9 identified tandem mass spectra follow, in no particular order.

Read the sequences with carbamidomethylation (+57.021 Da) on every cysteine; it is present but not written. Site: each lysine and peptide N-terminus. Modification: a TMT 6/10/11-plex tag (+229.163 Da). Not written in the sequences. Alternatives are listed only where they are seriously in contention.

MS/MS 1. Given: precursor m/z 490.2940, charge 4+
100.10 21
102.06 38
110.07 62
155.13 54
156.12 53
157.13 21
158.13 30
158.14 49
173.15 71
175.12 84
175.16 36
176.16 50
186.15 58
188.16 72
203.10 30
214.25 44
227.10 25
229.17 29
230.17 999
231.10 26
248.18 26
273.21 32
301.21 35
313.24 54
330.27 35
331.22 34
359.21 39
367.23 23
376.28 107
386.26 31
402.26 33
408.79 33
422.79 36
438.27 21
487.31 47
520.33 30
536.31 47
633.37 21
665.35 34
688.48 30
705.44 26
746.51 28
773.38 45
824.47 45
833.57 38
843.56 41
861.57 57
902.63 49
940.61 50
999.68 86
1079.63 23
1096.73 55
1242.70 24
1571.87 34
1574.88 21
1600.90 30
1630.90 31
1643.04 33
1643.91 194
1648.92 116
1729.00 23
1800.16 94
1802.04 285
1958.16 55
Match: EKYGKECK
How sure: 0.90
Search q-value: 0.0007; Organism: Homo sapiens; Residues whose order the peaks leave open: G4-K5
Assigned peaks:
100.10 21 ?
102.06 38 immonium E
110.07 62 ?
155.13 54 ?
156.12 53 ?
157.13 21 ?
158.13 30 ?
158.14 49 ?
173.15 71 ?
175.12 84 ?
175.16 36 ?
176.16 50 ?
186.15 58 ?
188.16 72 ?
203.10 30 ?
214.25 44 ?
227.10 25 ?
229.17 29 ?
230.17 999 tag ion
231.10 26 ?
248.18 26 ?
273.21 32 ?
301.21 35 ?
313.24 54 ?
330.27 35 ?
331.22 34 a1
359.21 39 b1
367.23 23 ?
376.28 107 y1
386.26 31 ?
402.26 33 ?
408.79 33 ?
422.79 36 ?
438.27 21 ?
487.31 47 ?
520.33 30 ?
536.31 47 y2
633.37 21 ?
665.35 34 y3
688.48 30 a2
705.44 26 ?
746.51 28 ?
773.38 45 ?
824.47 45 ?
833.57 38 ?
843.56 41 ?
861.57 57 ?
902.63 49 ?
940.61 50 ?
999.68 86 ?
1079.63 23 y5
1096.73 55 ?
1242.70 24 y6
1571.87 34 ?
1574.88 21 ?
1600.90 30 ?
1630.90 31 ?
1643.04 33 ?
1643.91 194 ?
1648.92 116 ?
1729.00 23 ?
1800.16 94 ?
1802.04 285 ?
1958.16 55 parent

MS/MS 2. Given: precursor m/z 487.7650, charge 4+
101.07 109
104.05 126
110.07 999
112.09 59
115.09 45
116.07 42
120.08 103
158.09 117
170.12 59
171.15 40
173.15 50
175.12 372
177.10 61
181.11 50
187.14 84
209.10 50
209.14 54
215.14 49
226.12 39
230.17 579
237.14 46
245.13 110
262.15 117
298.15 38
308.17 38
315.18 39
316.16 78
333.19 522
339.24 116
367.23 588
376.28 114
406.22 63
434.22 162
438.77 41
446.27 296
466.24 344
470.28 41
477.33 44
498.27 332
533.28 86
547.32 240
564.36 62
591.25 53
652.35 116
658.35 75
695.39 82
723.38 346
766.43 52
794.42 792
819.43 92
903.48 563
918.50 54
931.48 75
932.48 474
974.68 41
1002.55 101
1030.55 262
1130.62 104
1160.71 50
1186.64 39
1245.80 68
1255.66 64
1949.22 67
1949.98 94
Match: HMPGAAHVVGSQTLASR
How sure: 0.99
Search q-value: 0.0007; Organism: Homo sapiens; Residues whose order the peaks leave open: P3-G4, S11-Q12
Assigned peaks:
101.07 109 immonium Q
104.05 126 immonium M
110.07 999 immonium H
112.09 59 immonium R-17
115.09 45 ?
116.07 42 ?
120.08 103 ?
158.09 117 y1-17
170.12 59 ?
171.15 40 ?
173.15 50 ?
175.12 372 y1
177.10 61 ?
181.11 50 internal AH-28
187.14 84 internal TL-28
209.10 50 internal AH
209.14 54 internal HV-28
215.14 49 internal TL
226.12 39 internal PGA
230.17 579 tag ion
237.14 46 internal HV
245.13 110 y2-17
262.15 117 y2
298.15 38 ?
308.17 38 ?
315.18 39 y3-18
316.16 78 y3-17
333.19 522 y3
339.24 116 a1
367.23 588 b1
376.28 114 ?
406.22 63 ?
434.22 162 internal PGAAH
438.77 41 ?
446.27 296 y4
466.24 344 b7^2+
470.28 41 a2
477.33 44 ?
498.27 332 b2
533.28 86 internal PGAAHV
547.32 240 y5
564.36 62 ?
591.25 53 ?
652.35 116 b4
658.35 75 y6-17
695.39 82 a5
723.38 346 b5
766.43 52 a6
794.42 792 b6
819.43 92 y8
903.48 563 a7
918.50 54 y9
931.48 75 b7
932.48 474 ?
974.68 41 ?
1002.55 101 a8
1030.55 262 b8
1130.62 104 ?
1160.71 50 ?
1186.64 39 b10
1245.80 68 ?
1255.66 64 b11-18
1949.22 67 ?
1949.98 94 ?

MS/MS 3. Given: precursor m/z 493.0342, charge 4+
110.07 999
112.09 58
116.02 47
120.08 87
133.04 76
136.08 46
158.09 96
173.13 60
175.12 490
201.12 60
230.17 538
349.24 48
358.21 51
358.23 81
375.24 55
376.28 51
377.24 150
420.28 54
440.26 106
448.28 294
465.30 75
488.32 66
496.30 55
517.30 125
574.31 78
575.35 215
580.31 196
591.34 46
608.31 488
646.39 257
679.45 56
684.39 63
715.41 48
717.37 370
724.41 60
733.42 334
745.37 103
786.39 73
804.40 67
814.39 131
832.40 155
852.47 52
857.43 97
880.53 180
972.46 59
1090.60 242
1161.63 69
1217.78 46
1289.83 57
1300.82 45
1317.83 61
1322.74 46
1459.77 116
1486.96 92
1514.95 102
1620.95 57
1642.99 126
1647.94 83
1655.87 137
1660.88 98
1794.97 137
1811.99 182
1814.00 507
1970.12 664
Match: QMKEDAEKFR
How sure: 0.90
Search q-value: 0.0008; Residues whose order the peaks leave open: M2-D5
Assigned peaks:
110.07 999 ?
112.09 58 immonium R-17
116.02 47 ?
120.08 87 immonium F
133.04 76 ?
136.08 46 ?
158.09 96 y1-17
173.13 60 ?
175.12 490 y1
201.12 60 ?
230.17 538 tag ion
349.24 48 ?
358.21 51 ?
358.23 81 b1
375.24 55 ?
376.28 51 ?
377.24 150 ?
420.28 54 ?
440.26 106 y5^2+
448.28 294 ?
465.30 75 ?
488.32 66 ?
496.30 55 ?
517.30 125 ?
574.31 78 ?
575.35 215 ?
580.31 196 ?
591.34 46 ?
608.31 488 ?
646.39 257 ?
679.45 56 y3
684.39 63 ?
715.41 48 ?
717.37 370 ?
724.41 60 ?
733.42 334 ?
745.37 103 ?
786.39 73 ?
804.40 67 ?
814.39 131 ?
832.40 155 ?
852.47 52 ?
857.43 97 ?
880.53 180 ?
972.46 59 ?
1090.60 242 b5
1161.63 69 b6
1217.78 46 ?
1289.83 57 ?
1300.82 45 ?
1317.83 61 ?
1322.74 46 ?
1459.77 116 ?
1486.96 92 ?
1514.95 102 ?
1620.95 57 ?
1642.99 126 ?
1647.94 83 b8
1655.87 137 ?
1660.88 98 ?
1794.97 137 ?
1811.99 182 ?
1814.00 507 ?
1970.12 664 ?

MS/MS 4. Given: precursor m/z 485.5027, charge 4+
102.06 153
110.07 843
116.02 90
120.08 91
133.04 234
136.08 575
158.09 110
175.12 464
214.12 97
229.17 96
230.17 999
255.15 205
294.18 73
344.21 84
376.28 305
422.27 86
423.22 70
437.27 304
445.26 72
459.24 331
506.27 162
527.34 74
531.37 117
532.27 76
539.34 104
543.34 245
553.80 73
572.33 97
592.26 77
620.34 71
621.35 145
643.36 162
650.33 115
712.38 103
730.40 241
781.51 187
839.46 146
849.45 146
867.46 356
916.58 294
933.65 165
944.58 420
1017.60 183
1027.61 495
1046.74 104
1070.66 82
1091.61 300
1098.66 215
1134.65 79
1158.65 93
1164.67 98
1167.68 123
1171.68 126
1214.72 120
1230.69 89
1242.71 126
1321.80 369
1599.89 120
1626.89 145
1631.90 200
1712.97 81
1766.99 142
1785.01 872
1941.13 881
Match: NDIASHPPVEGSYAPR
How sure: 0.99
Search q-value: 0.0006; Organism: Homo sapiens; Residues whose order the peaks leave open: P7-E10, G11-S12, Y13-P15
Assigned peaks:
102.06 153 immonium E
110.07 843 immonium H
116.02 90 ?
120.08 91 ?
133.04 234 ?
136.08 575 immonium Y
158.09 110 y1-17
175.12 464 y1
214.12 97 ?
229.17 96 ?
230.17 999 tag ion
255.15 205 y2-17
294.18 73 internal PPV
344.21 84 b1
376.28 305 ?
422.27 86 ?
423.22 70 internal PPVE
437.27 304 ?
445.26 72 ?
459.24 331 b2
506.27 162 y4
527.34 74 ?
531.37 117 ?
532.27 76 ?
539.34 104 ?
543.34 245 ?
553.80 73 ?
572.33 97 b3
592.26 77 ?
620.34 71 ?
621.35 145 ?
643.36 162 b4
650.33 115 y6
712.38 103 b5-18
730.40 241 b5
781.51 187 ?
839.46 146 a6
849.45 146 b6-18
867.46 356 b6
916.58 294 ?
933.65 165 ?
944.58 420 ?
1017.60 183 ?
1027.61 495 ?
1046.74 104 ?
1070.66 82 ?
1091.61 300 ?
1098.66 215 ?
1134.65 79 ?
1158.65 93 ?
1164.67 98 ?
1167.68 123 ?
1171.68 126 ?
1214.72 120 ?
1230.69 89 ?
1242.71 126 ?
1321.80 369 ?
1599.89 120 ?
1626.89 145 ?
1631.90 200 ?
1712.97 81 ?
1766.99 142 ?
1785.01 872 ?
1941.13 881 ?

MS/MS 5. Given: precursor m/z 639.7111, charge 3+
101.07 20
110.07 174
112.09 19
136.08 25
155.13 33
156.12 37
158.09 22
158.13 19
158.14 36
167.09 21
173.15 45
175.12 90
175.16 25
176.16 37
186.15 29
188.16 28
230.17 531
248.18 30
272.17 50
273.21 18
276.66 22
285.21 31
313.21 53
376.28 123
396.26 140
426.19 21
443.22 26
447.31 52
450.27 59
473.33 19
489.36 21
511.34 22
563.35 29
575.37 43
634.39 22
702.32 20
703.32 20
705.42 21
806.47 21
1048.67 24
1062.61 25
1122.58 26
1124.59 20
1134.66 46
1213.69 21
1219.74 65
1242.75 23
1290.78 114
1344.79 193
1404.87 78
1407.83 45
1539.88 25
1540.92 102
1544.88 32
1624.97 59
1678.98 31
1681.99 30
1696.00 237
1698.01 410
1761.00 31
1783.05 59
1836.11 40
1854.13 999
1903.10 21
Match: M(ox)HLAGKTEQAK
How sure: 0.90
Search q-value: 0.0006; Organism: Homo sapiens; Residues whose order the peaks leave open: H2-L3, G5-E8
Assigned peaks:
101.07 20 immonium Q
110.07 174 immonium H
112.09 19 ?
136.08 25 ?
155.13 33 ?
156.12 37 ?
158.09 22 ?
158.13 19 ?
158.14 36 ?
167.09 21 ?
173.15 45 ?
175.12 90 ?
175.16 25 ?
176.16 37 ?
186.15 29 ?
188.16 28 ?
230.17 531 tag ion
248.18 30 ?
272.17 50 ?
273.21 18 ?
276.66 22 ?
285.21 31 ?
313.21 53 ?
376.28 123 y1
396.26 140 ?
426.19 21 ?
443.22 26 ?
447.31 52 y2
450.27 59 b2-64
473.33 19 ?
489.36 21 ?
511.34 22 ?
563.35 29 b3-64
575.37 43 y3
634.39 22 b4-64
702.32 20 ?
703.32 20 ?
705.42 21 ?
806.47 21 ?
1048.67 24 b6-64
1062.61 25 ?
1122.58 26 ?
1124.59 20 ?
1134.66 46 ?
1213.69 21 ?
1219.74 65 y7
1242.75 23 ?
1290.78 114 y8
1344.79 193 ?
1404.87 78 ?
1407.83 45 ?
1539.88 25 ?
1540.92 102 y10
1544.88 32 ?
1624.97 59 ?
1678.98 31 ?
1681.99 30 ?
1696.00 237 ?
1698.01 410 ?
1761.00 31 ?
1783.05 59 ?
1836.11 40 ?
1854.13 999 ?
1903.10 21 ?

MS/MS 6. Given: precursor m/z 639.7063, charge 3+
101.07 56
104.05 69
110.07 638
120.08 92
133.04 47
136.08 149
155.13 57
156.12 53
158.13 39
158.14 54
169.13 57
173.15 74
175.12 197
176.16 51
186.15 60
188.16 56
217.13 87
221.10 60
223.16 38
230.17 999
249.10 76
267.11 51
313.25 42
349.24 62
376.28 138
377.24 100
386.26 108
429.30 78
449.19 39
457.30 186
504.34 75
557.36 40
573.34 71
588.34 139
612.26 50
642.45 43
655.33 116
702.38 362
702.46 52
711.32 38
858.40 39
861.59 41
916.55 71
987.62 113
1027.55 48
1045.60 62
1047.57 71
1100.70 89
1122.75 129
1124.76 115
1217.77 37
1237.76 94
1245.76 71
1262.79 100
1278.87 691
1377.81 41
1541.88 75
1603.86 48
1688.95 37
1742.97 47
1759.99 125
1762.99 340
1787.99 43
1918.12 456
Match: FYDSNTVKQK
How sure: 0.90
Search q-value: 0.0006; Organism: Homo sapiens; Residues whose order the peaks leave open: S4-V7
Assigned peaks:
101.07 56 immonium Q
104.05 69 ?
110.07 638 ?
120.08 92 immonium F
133.04 47 ?
136.08 149 immonium Y
155.13 57 ?
156.12 53 ?
158.13 39 ?
158.14 54 ?
169.13 57 ?
173.15 74 ?
175.12 197 ?
176.16 51 ?
186.15 60 ?
188.16 56 ?
217.13 87 ?
221.10 60 ?
223.16 38 ?
230.17 999 tag ion
249.10 76 ?
267.11 51 ?
313.25 42 ?
349.24 62 a1
376.28 138 y1
377.24 100 b1
386.26 108 ?
429.30 78 ?
449.19 39 ?
457.30 186 ?
504.34 75 y2
557.36 40 ?
573.34 71 ?
588.34 139 ?
612.26 50 ?
642.45 43 ?
655.33 116 b3
702.38 362 ?
702.46 52 ?
711.32 38 ?
858.40 39 ?
861.59 41 y3
916.55 71 ?
987.62 113 ?
1027.55 48 ?
1045.60 62 ?
1047.57 71 ?
1100.70 89 ?
1122.75 129 ?
1124.76 115 ?
1217.77 37 ?
1237.76 94 ?
1245.76 71 y7-17
1262.79 100 y7
1278.87 691 ?
1377.81 41 y8
1541.88 75 ?
1603.86 48 ?
1688.95 37 ?
1742.97 47 ?
1759.99 125 ?
1762.99 340 ?
1787.99 43 ?
1918.12 456 ?

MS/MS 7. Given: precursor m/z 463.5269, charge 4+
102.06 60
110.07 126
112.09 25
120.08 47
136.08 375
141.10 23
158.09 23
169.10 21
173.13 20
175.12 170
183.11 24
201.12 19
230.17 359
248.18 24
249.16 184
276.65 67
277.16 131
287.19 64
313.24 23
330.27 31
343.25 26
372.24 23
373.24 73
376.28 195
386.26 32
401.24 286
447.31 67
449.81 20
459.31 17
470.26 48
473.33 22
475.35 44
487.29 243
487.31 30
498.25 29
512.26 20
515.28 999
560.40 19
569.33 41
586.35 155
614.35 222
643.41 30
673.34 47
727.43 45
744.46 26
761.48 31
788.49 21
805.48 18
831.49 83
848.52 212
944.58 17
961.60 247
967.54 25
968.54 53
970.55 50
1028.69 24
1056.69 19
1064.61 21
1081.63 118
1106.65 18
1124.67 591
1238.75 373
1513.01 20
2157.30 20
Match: GNNVLYISTQKR
How sure: 0.99
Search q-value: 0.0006; Organism: Homo sapiens; Residues whose order the peaks leave open: T9-K11
Assigned peaks:
102.06 60 ?
110.07 126 ?
112.09 25 immonium R-17
120.08 47 ?
136.08 375 immonium Y
141.10 23 ?
158.09 23 y1-17
169.10 21 ?
173.13 20 internal IS-28
175.12 170 y1
183.11 24 internal IS-18
201.12 19 internal IS
230.17 359 tag ion
248.18 24 ?
249.16 184 internal LY-28
276.65 67 ?
277.16 131 internal LY
287.19 64 b1
313.24 23 ?
330.27 31 ?
343.25 26 ?
372.24 23 y4-18^2+
373.24 73 a2
376.28 195 ?
386.26 32 ?
401.24 286 b2
447.31 67 ?
449.81 20 ?
459.31 17 ?
470.26 48 ?
473.33 22 ?
475.35 44 ?
487.29 243 a3
487.31 30 ?
498.25 29 b3-17
512.26 20 ?
515.28 999 b3
560.40 19 ?
569.33 41 ?
586.35 155 a4
614.35 222 b4
643.41 30 y3-17
673.34 47 ?
727.43 45 b5
744.46 26 y4-17
761.48 31 y4
788.49 21 ?
805.48 18 ?
831.49 83 y5-17
848.52 212 y5
944.58 17 y6-17
961.60 247 y6
967.54 25 ?
968.54 53 ?
970.55 50 ?
1028.69 24 ?
1056.69 19 ?
1064.61 21 ?
1081.63 118 ?
1106.65 18 y7-18
1124.67 591 y7
1238.75 373 ?
1513.01 20 ?
2157.30 20 ?

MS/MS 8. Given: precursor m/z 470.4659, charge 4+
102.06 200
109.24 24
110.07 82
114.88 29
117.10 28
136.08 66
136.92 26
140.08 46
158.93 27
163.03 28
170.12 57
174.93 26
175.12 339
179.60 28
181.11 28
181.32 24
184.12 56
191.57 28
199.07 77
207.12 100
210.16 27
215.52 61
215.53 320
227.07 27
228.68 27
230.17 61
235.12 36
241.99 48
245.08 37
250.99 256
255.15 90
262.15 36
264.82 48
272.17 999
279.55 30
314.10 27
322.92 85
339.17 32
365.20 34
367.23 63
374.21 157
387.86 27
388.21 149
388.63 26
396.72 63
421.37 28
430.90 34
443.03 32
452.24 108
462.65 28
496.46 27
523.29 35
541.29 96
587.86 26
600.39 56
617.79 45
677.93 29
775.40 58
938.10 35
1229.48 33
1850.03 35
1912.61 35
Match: HSSPHQSEDEEDPR
How sure: 0.99
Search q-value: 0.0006; Organism: Homo sapiens; Residues whose order the peaks leave open: P4-H5, S7-D9, E10-D12
Assigned peaks:
102.06 200 immonium E
109.24 24 ?
110.07 82 immonium H
114.88 29 ?
117.10 28 ?
136.08 66 ?
136.92 26 ?
140.08 46 ?
158.93 27 ?
163.03 28 ?
170.12 57 ?
174.93 26 ?
175.12 339 y1
179.60 28 ?
181.11 28 ?
181.32 24 ?
184.12 56 b1^2+
191.57 28 ?
199.07 77 ?
207.12 100 internal PH-28
210.16 27 ?
215.52 61 ?
215.53 320 ?
227.07 27 internal ED-18
228.68 27 ?
230.17 61 tag ion
235.12 36 internal PH
241.99 48 ?
245.08 37 internal ED
250.99 256 ?
255.15 90 y2-17
262.15 36 b3-18^2+
264.82 48 ?
272.17 999 y2
279.55 30 ?
314.10 27 ?
322.92 85 ?
339.17 32 ?
365.20 34 ?
367.23 63 b1
374.21 157 ?
387.86 27 ?
388.21 149 b5^2+
388.63 26 ?
396.72 63 ?
421.37 28 ?
430.90 34 ?
443.03 32 ?
452.24 108 b6^2+
462.65 28 ?
496.46 27 ?
523.29 35 b3-18
541.29 96 b3
587.86 26 ?
600.39 56 ?
617.79 45 b9^2+
677.93 29 ?
775.40 58 b5
938.10 35 ?
1229.48 33 ?
1850.03 35 ?
1912.61 35 ?

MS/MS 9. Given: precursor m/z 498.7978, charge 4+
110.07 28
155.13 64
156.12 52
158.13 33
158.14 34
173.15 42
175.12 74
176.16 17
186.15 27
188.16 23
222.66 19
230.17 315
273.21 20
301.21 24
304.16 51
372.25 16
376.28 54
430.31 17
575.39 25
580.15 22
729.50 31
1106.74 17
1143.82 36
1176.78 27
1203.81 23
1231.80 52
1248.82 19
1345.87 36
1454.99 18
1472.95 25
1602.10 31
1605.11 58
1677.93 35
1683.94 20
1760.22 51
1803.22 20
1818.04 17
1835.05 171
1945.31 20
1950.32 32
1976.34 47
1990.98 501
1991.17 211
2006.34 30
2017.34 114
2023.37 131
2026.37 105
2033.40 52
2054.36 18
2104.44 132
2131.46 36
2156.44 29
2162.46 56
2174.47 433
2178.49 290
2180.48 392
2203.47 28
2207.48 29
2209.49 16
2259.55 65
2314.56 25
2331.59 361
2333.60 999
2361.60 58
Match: KSKAELQSEER
How sure: 0.90
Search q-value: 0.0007; Organism: Homo sapiens; Residues whose order the peaks leave open: K1-E5, L6-Q7, S8-E9
Assigned peaks:
110.07 28 ?
155.13 64 ?
156.12 52 ?
158.13 33 ?
158.14 34 ?
173.15 42 ?
175.12 74 y1
176.16 17 ?
186.15 27 ?
188.16 23 ?
222.66 19 ?
230.17 315 tag ion
273.21 20 ?
301.21 24 ?
304.16 51 y2
372.25 16 ?
376.28 54 ?
430.31 17 ?
575.39 25 ?
580.15 22 ?
729.50 31 ?
1106.74 17 ?
1143.82 36 ?
1176.78 27 ?
1203.81 23 a5
1231.80 52 b5
1248.82 19 ?
1345.87 36 ?
1454.99 18 ?
1472.95 25 b7
1602.10 31 ?
1605.11 58 ?
1677.93 35 ?
1683.94 20 ?
1760.22 51 ?
1803.22 20 ?
1818.04 17 ?
1835.05 171 ?
1945.31 20 ?
1950.32 32 ?
1976.34 47 ?
1990.98 501 ?
1991.17 211 ?
2006.34 30 ?
2017.34 114 ?
2023.37 131 ?
2026.37 105 ?
2033.40 52 ?
2054.36 18 ?
2104.44 132 ?
2131.46 36 ?
2156.44 29 ?
2162.46 56 ?
2174.47 433 ?
2178.49 290 ?
2180.48 392 ?
2203.47 28 ?
2207.48 29 ?
2209.49 16 ?
2259.55 65 ?
2314.56 25 ?
2331.59 361 ?
2333.60 999 ?
2361.60 58 ?

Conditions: Sample from Homo sapiens. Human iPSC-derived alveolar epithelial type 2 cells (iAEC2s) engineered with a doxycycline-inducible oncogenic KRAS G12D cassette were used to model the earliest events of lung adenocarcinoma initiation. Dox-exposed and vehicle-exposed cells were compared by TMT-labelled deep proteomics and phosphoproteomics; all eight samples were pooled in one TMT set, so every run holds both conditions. The proteins were cleaved with trypsin. Spectra from Q Exactive HF-X. Fragments with a clear isotope pattern were recalculated as singly charged ions.